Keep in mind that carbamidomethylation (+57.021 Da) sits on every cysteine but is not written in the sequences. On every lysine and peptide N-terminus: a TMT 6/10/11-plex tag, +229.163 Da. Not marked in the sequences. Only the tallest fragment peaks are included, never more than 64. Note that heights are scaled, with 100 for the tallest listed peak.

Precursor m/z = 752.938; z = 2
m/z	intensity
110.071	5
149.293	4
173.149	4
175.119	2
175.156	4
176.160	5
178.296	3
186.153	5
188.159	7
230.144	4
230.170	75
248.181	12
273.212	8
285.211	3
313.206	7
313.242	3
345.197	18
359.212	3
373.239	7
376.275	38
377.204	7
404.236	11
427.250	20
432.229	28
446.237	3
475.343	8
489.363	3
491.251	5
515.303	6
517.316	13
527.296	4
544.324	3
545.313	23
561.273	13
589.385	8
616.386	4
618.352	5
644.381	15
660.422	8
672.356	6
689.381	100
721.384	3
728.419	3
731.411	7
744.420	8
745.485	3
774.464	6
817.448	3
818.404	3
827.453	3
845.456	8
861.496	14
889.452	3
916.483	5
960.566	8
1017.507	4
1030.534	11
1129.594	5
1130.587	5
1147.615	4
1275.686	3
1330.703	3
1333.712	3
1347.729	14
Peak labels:
m/z 230.170: whole tag
m/z 376.275: y1
m/z 432.229: b2
m/z 545.313: b3
m/z 345.197: b1
m/z 644.381: b4
m/z 861.496: y6
m/z 517.316: a3
m/z 404.236: a2
m/z 1030.534: b8
m/z 475.343: y2
m/z 744.420: parent-NH3(2+)
m/z 589.385: y3
m/z 960.566: y7
m/z 845.456: b6
m/z 660.422: y4
m/z 731.411: b5
m/z 774.464: y5
m/z 1129.594: b9
m/z 916.483: b7
m/z 527.296: b3-H2O
m/z 616.386: a4
m/z 827.453: b6-H2O
Match: DSIVSNANVK
Confidence: very high
Alternatives: none close
PTMs: only the fixed ones | Formula: C59[13C]8H115N15[15N]2O21 | Explained intensity: 52% | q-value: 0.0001 | From protein: Probable JmjC domain-containing histone demethylation protein 2C (Jmjd1c, Q69ZK6) | Species: Mus musculus
Probably mixed in: ESDLSGAQIK [z=2] - b3 561.273, b6 818.404, b8 1017.507, b9 1130.587

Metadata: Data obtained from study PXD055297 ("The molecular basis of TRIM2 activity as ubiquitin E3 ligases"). The study covers Homo sapiens and Mus musculus. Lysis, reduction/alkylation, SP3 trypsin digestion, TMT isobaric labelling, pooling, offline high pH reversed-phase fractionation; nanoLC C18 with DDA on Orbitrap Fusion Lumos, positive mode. Sample details: method: TMT isobaric labelling, high pH reversed-phase fractionation, nanoLC-MS/MS DDA; fraction: fraction 11. For digestion, trypsin was used. Peptides were fragmented with HCD.